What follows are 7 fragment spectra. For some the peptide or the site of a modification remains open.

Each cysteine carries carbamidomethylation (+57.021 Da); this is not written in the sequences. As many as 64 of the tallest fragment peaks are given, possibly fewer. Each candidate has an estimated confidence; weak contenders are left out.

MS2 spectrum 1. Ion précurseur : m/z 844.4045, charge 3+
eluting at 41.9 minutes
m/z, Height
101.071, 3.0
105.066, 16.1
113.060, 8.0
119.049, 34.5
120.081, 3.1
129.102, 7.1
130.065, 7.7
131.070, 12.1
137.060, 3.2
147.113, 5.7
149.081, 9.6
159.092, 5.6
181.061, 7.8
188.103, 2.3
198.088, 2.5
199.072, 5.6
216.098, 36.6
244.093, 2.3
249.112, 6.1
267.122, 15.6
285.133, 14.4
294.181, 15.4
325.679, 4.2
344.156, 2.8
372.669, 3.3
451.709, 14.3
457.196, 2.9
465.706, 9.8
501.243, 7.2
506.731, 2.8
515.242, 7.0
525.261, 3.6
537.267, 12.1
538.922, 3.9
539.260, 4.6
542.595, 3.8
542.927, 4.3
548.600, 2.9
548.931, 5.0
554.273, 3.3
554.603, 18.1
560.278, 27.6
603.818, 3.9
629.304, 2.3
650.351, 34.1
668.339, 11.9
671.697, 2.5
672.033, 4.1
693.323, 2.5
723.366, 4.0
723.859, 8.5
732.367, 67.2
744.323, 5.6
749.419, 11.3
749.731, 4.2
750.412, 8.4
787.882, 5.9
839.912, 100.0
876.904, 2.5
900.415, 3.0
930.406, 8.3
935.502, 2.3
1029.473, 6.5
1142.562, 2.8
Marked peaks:
- Imm-Q, 101.071
- Imm-F, 120.081
- y1-H2O, 129.102
- y1, 147.113
- Imm-W, 159.092
- internal SQ-CO, 188.103
- internal SQ-H2O, 198.088
- internal SQ, 216.098
- internal NE, 244.093
- y2, 294.181
- y5++, 325.679
- internal SQQ, 344.156
- y4, 537.267
- y9++, 603.818
- y5, 650.351
- y10++, 668.339
- y11-H2O++, 723.366
- y11-NH3++, 723.859
- y11++, 732.367
- y6, 749.419
- y12-NH3++, 787.882
- y13++, 839.912
- y7, 935.502
First choice: (+43.01)-AMGIHGDKSQQERDWVLNEFK
Est. probability: 0.90
Chemical formula: C109H167N33O35S
Calculated mass: 2530.2023 Da

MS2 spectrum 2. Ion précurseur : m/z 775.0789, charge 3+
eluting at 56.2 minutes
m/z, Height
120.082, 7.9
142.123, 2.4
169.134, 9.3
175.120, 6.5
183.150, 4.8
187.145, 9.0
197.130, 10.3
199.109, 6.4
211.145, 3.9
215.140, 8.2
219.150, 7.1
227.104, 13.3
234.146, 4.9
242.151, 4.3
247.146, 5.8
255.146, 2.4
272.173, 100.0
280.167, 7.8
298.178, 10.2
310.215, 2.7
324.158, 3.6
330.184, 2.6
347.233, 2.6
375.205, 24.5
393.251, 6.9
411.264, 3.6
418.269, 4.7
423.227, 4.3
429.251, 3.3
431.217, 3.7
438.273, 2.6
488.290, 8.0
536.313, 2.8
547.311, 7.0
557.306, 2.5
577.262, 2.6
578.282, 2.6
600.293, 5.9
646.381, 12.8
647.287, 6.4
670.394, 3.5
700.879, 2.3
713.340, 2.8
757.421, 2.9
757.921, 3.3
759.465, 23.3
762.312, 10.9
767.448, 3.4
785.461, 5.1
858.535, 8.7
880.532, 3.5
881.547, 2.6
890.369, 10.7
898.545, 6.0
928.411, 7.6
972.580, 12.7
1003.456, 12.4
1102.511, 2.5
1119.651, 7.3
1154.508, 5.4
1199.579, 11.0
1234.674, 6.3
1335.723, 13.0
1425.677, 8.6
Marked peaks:
- Imm-F, 120.082
- internal PV-CO, 169.134
- y1, 175.120
- internal LP-CO, 183.150
- internal PV, 197.130
- internal PE-CO, 199.109
- internal LP, 211.145
- a2, 219.150
- internal PE, 227.104
- internal QL, 242.151
- b2, 247.146
- y2-NH3, 255.146
- y2, 272.173
- internal PIS-H2O, 280.167
- internal PIS, 298.178
- internal PVL, 310.215
- internal PEP, 324.158
- b3, 375.205
- internal LPIS, 411.264
- internal PEPV, 423.227
- internal VQLP, 438.273
- b4, 488.290
- internal PEPVL, 536.313
- y10++, 600.293
- y5, 647.287
- y12++, 713.340
- y6, 762.312
- b7-H2O, 767.448
- b7, 785.461
- b8-H2O, 880.532
- y7, 890.369
- b8, 898.545
- y8, 1003.456
- y10, 1199.579
- y12, 1425.677
First choice: FVQLPISIPEPVLQDMEDPR
Est. probability: 0.99
Chemical formula: C105H167N25O32S
Calculated mass: 2322.1930 Da

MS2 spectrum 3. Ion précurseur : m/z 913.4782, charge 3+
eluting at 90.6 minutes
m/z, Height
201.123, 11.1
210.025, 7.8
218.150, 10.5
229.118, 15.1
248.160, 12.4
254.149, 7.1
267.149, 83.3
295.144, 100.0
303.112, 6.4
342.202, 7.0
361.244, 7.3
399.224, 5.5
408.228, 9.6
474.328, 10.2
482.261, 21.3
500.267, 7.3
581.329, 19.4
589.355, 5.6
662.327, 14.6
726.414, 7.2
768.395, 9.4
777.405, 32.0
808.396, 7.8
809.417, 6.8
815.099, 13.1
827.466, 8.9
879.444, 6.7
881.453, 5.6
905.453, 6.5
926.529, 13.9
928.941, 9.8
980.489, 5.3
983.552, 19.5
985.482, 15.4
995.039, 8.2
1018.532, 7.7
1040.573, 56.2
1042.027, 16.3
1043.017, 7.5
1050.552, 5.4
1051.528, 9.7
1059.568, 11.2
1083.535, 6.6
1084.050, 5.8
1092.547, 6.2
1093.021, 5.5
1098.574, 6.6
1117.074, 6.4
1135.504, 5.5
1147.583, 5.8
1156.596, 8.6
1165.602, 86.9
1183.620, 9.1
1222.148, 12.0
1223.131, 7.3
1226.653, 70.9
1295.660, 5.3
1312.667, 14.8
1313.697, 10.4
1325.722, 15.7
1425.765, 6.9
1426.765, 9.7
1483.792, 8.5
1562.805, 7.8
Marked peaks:
- internal DI-CO, 201.123
- internal DI, 229.118
- y2, 248.160
- a2, 267.149
- b2, 295.144
- internal DII, 342.202
- y3, 361.244
- b3, 408.228
- y4, 474.328
- y5, 589.355
- y6, 726.414
- y20+++, 777.405
- y21+++, 815.099
- y7, 827.466
- y17++, 995.039
- y18-H2O++, 1050.552
- y18++, 1059.568
- y19++, 1117.074
- y20-H2O++, 1156.596
- y20++, 1165.602
- y10, 1183.620
- y21++, 1222.148
- b11, 1312.667
- y13, 1562.805
First choice: FFLPDEGKLQHLENELTHDIITK at M+1
Est. probability: 0.90
Chemical formula: C125H193N31O38
Calculated mass: 2736.4123 Da

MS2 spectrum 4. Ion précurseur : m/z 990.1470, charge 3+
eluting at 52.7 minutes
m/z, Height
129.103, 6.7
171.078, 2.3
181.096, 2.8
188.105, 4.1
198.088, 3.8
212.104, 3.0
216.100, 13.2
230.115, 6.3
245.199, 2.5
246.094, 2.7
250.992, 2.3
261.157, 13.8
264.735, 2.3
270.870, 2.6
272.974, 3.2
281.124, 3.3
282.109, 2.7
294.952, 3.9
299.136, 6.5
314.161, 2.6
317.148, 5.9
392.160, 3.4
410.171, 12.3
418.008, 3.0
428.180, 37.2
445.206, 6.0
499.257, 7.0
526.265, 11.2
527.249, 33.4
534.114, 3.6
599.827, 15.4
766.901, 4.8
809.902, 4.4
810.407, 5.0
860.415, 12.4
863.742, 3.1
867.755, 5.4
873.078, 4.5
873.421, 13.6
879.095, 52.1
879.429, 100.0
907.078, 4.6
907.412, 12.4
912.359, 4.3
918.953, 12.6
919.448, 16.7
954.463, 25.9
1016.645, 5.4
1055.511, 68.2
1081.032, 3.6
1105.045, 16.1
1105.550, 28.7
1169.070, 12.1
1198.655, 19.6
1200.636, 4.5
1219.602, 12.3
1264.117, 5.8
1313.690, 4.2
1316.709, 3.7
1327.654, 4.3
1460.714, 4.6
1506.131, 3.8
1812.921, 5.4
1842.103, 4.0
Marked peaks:
- y1-H2O, 129.103
- internal AAS-H2O, 212.104
- internal AAS, 230.115
- y2, 261.157
- b3-NH3, 299.136
- internal QST, 317.148
- internal QSTQ, 445.206
- y10++, 599.827
- y14++, 809.902
- y14++ M+1, 810.407
- y7, 860.415
- y16++, 918.953
- y16++ M+1, 919.448
- y17++, 954.463
- y19++, 1055.511
- y20++, 1105.045
- y20++ M+1, 1105.550
- y21++, 1169.070
- y10, 1198.655
- y22++, 1219.602
- y11, 1313.690
- y12, 1460.714
First choice: (+43.01)-SGKQSTQVMAASMSAFDPLKNQDEINK
Est. probability: 0.70
Close rivals: SGK(+43.01)QSTQVMAASMSAFDPLKNQDEINK (prob. 0.20)

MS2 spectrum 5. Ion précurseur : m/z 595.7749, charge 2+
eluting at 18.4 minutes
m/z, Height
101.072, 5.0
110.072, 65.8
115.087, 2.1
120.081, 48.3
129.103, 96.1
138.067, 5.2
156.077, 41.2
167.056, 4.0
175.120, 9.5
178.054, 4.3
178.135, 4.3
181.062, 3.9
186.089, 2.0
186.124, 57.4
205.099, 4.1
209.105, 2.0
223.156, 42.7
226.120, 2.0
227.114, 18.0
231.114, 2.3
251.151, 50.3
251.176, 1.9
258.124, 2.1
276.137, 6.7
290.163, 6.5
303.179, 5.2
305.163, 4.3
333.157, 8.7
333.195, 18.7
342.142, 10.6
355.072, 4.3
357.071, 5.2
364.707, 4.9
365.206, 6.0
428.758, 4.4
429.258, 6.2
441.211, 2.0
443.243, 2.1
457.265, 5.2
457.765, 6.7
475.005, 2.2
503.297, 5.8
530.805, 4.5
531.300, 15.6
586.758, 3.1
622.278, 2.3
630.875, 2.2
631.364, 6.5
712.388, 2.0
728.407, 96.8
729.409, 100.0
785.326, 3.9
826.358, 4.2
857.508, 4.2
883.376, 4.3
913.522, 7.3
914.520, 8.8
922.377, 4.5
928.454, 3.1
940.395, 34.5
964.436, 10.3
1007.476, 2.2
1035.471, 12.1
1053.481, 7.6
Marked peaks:
- Imm-Q, 101.072
- Imm-H, 110.072
- y1-H2O, 138.067
- y1, 156.077
- y2-H2O, 209.105
- a2, 223.156
- y2, 227.114
- b2, 251.151
- y5-H2O++, 276.137
- b3-H2O, 290.163
- y3, 342.142
- y4, 441.211
- b6, 622.278
- y7, 826.358
- y8, 883.376
- y9, 940.395
- b9, 964.436
- a10, 1007.476
- b10, 1035.471
- y10, 1053.481
First choice: HLGGPCQVDAH
Est. probability: 0.99
Chemical formula: C49H75N17O16S
Calculated mass: 1189.5298 Da

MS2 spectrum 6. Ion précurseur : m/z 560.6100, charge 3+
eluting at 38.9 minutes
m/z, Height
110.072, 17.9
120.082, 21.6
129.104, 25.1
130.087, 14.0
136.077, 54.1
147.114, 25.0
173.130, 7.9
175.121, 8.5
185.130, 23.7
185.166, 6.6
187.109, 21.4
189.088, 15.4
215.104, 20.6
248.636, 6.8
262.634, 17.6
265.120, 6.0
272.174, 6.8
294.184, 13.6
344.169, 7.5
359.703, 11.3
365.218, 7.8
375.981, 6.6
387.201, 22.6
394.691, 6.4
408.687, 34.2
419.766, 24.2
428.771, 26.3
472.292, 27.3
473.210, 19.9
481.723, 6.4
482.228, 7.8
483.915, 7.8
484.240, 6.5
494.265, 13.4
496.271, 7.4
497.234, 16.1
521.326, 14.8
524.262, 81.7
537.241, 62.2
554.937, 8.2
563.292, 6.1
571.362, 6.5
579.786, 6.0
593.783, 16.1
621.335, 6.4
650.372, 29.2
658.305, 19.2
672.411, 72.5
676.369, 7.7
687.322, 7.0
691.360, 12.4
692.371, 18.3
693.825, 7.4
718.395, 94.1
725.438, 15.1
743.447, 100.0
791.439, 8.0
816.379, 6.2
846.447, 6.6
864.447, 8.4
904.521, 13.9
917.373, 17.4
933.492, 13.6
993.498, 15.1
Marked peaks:
- Imm-H, 110.072
- Imm-F, 120.082
- y1-H2O, 129.104
- y1-NH3, 130.087
- Imm-Y, 136.077
- y1, 147.114
- b4++, 262.634
- y2, 294.184
- b5++, 344.169
- y3, 365.218
- b3, 387.201
- b6++, 408.687
- b7++, 473.210
- y4, 494.265
- b4, 524.262
- b8++, 537.241
- prec-NH3+++, 554.937
- b9++, 593.783
- b10++, 658.305
- b5, 687.322
- b11++, 693.825
- b6, 816.379
- y7-H2O, 846.447
- y7, 864.447
- y8, 993.498
First choice: RTEHYEEQIEAFK
Est. probability: 0.99
Chemical formula: C74H110N20O25
Calculated mass: 1678.7951 Da

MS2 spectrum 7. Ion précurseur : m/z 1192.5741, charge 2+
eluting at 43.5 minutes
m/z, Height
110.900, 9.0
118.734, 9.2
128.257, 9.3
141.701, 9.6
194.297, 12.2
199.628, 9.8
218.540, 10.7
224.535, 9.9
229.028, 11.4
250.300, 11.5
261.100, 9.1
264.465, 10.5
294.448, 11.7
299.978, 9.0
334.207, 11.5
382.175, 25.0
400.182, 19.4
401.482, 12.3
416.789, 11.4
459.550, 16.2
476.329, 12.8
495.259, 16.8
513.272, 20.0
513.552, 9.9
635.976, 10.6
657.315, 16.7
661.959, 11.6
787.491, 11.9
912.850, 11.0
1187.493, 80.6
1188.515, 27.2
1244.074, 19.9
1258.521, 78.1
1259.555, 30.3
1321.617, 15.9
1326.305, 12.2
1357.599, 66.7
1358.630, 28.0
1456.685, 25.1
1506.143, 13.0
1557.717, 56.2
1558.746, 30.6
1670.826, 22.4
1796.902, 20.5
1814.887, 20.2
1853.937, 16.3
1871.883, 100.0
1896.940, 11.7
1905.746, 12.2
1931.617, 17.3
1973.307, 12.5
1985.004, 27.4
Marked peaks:
- b5-H2O, 382.175
- b5, 400.182
- b6-H2O, 495.259
- b6, 513.272
- y5, 657.315
- y10, 1187.493
- y11, 1258.521
- y12, 1357.599
- y13, 1456.685
- y14, 1557.717
- y15, 1670.826
- y17, 1814.887
- y18, 1871.883
First choice: SGPSAIGGSITVVAPDSCAPCQPR
Est. probability: 0.90
Chemical formula: C98H162N30O35S2
Calculated mass: 2383.1260 Da

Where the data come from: The sample under study is from Homo sapiens. Peptides were fragmented with HCD.